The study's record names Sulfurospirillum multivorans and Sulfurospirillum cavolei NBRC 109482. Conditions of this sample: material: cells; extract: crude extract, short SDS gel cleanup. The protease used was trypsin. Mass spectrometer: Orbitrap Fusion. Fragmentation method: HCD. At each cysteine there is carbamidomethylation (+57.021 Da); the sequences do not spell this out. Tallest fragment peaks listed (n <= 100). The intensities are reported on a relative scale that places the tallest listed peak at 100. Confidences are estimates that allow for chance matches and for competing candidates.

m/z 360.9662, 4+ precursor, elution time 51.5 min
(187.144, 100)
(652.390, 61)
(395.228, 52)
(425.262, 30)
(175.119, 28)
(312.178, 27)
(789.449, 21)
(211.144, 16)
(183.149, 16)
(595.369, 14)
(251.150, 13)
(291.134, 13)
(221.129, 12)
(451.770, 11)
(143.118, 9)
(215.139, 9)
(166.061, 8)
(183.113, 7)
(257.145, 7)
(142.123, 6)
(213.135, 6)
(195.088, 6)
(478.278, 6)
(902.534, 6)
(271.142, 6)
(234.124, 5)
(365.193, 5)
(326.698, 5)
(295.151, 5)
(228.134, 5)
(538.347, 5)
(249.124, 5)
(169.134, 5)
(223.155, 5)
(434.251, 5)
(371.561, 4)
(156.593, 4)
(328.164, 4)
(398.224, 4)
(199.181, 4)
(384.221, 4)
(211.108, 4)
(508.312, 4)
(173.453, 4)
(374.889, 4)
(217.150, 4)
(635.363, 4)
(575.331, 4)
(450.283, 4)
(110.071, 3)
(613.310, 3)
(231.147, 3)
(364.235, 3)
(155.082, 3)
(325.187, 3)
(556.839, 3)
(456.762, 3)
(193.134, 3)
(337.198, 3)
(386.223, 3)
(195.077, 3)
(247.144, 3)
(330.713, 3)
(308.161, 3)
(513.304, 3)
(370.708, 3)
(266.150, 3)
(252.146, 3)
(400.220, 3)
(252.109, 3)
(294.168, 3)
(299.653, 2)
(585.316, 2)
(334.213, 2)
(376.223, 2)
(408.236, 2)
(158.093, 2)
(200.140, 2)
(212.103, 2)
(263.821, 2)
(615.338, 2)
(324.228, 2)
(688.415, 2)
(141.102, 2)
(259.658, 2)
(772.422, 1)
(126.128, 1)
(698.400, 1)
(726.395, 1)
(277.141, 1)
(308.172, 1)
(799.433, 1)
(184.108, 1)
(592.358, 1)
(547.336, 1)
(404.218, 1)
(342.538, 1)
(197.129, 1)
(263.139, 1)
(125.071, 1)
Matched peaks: y(1) 175.119 | y(2) 312.178 | y(2)²⁺ 156.593 | y(3) 425.262 | y(3)²⁺ 213.135 | y(4) 538.347 | y(5) 595.369 | y(6)²⁺ 326.698 | y(7)³⁺ 263.821 | y(8) 902.534 | y(8)²⁺ 451.770 | y(9)²⁺ 508.312 | y(10)²⁺ 556.839 | y(10)³⁺ 371.561 | b(2) 215.139 | y(1)-NH3 158.093 | y(2)-H2O 294.168 | y(2)-NH3 295.151 | y(3)-NH3 408.236 | y(6)-NH3 635.363 | b(2)-H2O 197.129 | a(2) 187.144 | int. PL-CO 183.149 | int. NP-CO 184.108 | int. HG 195.088 | int. LN-CO 200.140 | int. PL 211.144 | int. NP 212.103 | int. IH-CO 223.155 | int. LN 228.134 | int. IH 251.150 | int. HGG 252.109 | int. IHG 308.172 | int. PLI 324.228 | int. LNP 325.187 | int. LIH 364.235 | int. IHGG 365.193 | int. PLIHGG 575.331 | immonium H 110.071
Ranked matches:
1) TLNPLIHGGILHR (0.99)
Calculated mass: 1439.8361 Da | Cleavages seen: 11 of 12 | Source protein: Bifunctional purine biosynthesis protein PurH (purH, A0AA86AM24) | Location: 63-75 | Neutral mass: 1439.836 Da | Order not fixed by the main ion series: T1-L2